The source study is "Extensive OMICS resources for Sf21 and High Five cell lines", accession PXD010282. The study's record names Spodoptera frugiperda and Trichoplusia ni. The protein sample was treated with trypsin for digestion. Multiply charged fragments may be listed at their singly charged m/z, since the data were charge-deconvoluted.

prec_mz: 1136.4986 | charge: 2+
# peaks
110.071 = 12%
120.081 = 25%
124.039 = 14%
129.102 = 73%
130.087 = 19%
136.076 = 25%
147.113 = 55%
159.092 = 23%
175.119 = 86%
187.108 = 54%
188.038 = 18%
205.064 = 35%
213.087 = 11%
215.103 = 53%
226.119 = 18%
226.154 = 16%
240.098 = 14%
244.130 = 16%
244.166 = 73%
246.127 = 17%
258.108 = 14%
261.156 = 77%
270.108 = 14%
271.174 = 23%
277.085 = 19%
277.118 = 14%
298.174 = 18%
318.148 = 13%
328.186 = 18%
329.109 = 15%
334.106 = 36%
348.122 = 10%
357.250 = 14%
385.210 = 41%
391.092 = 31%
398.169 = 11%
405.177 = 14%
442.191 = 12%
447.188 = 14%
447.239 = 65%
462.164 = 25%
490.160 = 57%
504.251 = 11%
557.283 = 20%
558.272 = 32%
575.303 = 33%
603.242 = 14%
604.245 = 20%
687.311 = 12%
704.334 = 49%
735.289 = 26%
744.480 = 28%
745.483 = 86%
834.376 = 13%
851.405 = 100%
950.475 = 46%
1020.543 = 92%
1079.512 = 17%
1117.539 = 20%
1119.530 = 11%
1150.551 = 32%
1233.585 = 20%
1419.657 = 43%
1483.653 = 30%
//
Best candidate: DVLGM[+15.9949]EQGEM[+15.9949]AEVFEQWNK (99%)
Modifications: oxidation on M5 and oxidation on M10 | Calculated mass: 2270.9824 Da | Bonds covered: 12 of 18 | Precursor neutral mass: 2270.983 Da
Fragment ions: y6 = 851.41, y2 = 261.16, y1-H2O = 129.10, y3 = 447.24, y1 = 147.11, a2 = 187.11, b2 = 215.10, y5 = 704.33, y7 = 950.48, y12-CH4SO = 1419.66, b4 = 385.21, GM[+15.9949]E internal = 334.11, GM[+15.9949] internal = 205.06, y4-NH3 = 558.27, y9 = 1150.55, y12 = 1483.65, GM[+15.9949]EQ internal = 462.16, immonium F = 120.08, immonium W = 159.09, y10-CH4SO = 1233.59, y4-H2O = 557.28, M[+15.9949]E internal = 277.09, y1-NH3 = 130.09, b3 = 328.19, y8 = 1079.51, y2-NH3 = 244.13, EQ internal = 258.11, LGM[+15.9949]E internal = 447.19, FEQ internal = 405.18, FE internal = 277.12, EQ-H2O internal = 240.10, y6-NH3 = 834.38, LGM[+15.9949] internal = 318.15, y5-NH3 = 687.31, EM[+15.9949]A internal = 348.12